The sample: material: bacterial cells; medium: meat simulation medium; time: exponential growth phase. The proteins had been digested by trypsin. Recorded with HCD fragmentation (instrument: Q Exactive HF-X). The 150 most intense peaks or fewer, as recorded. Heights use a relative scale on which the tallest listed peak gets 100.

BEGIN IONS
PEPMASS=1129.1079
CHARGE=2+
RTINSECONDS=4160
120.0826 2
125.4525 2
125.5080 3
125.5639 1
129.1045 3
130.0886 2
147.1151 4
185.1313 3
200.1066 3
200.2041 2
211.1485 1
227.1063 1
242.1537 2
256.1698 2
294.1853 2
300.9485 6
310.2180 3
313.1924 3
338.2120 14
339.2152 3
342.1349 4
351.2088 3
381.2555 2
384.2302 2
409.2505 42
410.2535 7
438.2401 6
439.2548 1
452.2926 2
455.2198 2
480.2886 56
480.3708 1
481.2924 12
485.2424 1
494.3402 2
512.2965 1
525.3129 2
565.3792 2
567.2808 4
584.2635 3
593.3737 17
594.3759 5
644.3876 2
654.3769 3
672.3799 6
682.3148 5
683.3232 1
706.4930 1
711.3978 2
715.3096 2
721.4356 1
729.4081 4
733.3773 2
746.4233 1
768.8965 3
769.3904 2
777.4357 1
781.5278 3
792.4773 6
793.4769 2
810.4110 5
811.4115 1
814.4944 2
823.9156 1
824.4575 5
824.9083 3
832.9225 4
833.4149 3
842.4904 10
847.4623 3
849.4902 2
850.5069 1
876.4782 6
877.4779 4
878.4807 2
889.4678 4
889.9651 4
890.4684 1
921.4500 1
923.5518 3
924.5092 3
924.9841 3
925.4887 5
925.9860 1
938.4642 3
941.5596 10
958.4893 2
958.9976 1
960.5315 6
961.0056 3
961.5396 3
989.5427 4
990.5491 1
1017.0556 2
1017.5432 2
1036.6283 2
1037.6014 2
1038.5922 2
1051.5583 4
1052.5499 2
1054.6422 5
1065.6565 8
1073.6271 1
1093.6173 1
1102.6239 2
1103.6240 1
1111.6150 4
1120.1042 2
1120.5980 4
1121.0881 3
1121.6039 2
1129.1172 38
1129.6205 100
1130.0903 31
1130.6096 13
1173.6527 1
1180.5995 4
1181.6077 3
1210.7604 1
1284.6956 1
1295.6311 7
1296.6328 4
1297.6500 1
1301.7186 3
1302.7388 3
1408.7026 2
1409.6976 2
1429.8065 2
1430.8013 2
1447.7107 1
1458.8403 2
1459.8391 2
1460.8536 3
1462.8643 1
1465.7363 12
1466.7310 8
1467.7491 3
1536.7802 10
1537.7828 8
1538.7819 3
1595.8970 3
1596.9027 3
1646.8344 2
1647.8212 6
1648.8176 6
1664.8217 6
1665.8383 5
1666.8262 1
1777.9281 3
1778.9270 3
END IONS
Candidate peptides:
#1 [Gln->pyro-Glu]-QLIAAIQAGIDELQKDESGFK (confidence 0.99)
Formula: C100H161N25O34; Monoisotopic mass: 2256.1638 Da; Explained intensity: 47%; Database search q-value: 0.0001; From protein: Uncharacterized protein (CNY62_04005, A0A1D2LZ16); Protein positions: 78-98; Protein's organism: Brochothrix thermosphacta; Observed mass: 2256.201 Da; Order not shown by the fragments: Q1-I3
Peak identities: y1 at 147.12; y2 at 294.19; y3 at 351.21; y4 at 438.24; y5 at 567.28; y6 at 682.31; y7 at 810.41; y8 at 938.46; y9 at 1051.56; y10 at 1180.60; y11 at 1295.63; y13 at 1465.74; y13++ at 733.38; y14 at 1536.78; y14++ at 768.90; y15++ at 832.92; y16 at 1777.93; y16++ at 889.47; y17++ at 924.98; b3 at 338.21; b4 at 409.25; b5 at 480.29; b6 at 593.37; b7 at 721.44; b8 at 792.48; b9 at 849.49; y1-H2O at 129.10; y1-NH3 at 130.09; y8-NH3 at 921.45; y15-H2O at 1646.83; y15-NH3 at 1647.82; y15-H2O++ at 823.92; b13-H2O at 1301.72; a3 at 310.22; a4 at 381.26; a5 at 452.29; a6 at 565.38; precursor-H2O++ at 1120.10; precursor-NH3++ at 1120.60; internal IA at 185.13; internal QA at 200.11; internal IQ at 242.15; internal IAA at 256.17; internal AIQ at 313.19; internal AAIQ at 384.23; imm(F) at 120.08; b3 13C at 339.22; b4 13C at 410.25; b5 13C at 481.29; b6 13C at 594.38; y6 13C at 683.32; b8 13C at 793.48; y7 13C at 811.41; y16++ 13C at 889.97; y16++ 13C2 at 890.47; y17++ 13C at 925.49; y17++ 13C2 at 925.99; y10 13C at 1181.61; y11 13C at 1296.63; y13 13C at 1466.73; y14 13C at 1537.78; y14 13C2 at 1538.78; y15-NH3 13C at 1648.82; y16 13C at 1778.93